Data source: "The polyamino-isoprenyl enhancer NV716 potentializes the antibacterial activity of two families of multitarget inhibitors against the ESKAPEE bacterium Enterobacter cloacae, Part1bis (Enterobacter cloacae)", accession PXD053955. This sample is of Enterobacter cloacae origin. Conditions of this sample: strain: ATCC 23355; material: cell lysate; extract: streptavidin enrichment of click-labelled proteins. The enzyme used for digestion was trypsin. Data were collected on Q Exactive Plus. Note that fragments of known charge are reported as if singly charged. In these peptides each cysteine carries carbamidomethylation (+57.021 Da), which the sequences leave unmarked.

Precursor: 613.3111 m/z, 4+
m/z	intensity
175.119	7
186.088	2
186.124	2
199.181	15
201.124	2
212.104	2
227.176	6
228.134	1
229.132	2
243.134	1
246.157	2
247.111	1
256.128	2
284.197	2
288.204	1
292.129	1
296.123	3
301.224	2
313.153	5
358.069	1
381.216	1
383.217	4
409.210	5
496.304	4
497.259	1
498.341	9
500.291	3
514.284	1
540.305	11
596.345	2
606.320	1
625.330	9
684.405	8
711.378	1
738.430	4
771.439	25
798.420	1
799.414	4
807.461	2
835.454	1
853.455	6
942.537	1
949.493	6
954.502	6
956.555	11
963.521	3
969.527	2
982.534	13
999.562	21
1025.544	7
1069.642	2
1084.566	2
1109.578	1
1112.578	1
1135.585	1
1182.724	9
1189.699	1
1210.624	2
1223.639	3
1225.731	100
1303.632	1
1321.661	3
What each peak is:
y1 175.119
y2 246.157
y3 383.217
y4 496.304
y6 738.430
y7 853.455
y8 954.502
y9 1025.544
y11 1210.624
b2 247.111
b4 497.259
b7 835.454
b9 949.493
y2-NH3 229.132
y10-H2O 1135.585
y12-NH3 1321.661
a7 807.461
Call: VM(ox)IHQPLGGYQGQATDIEIHAR
ID confidence: 0.99
PTMs: oxidation on M2
Molecular formula: C106H168N32O33S
Precursor mass error: -0.8 ppm
Explained intensity: 16%
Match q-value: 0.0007
Measured neutral mass: 2449.215 Da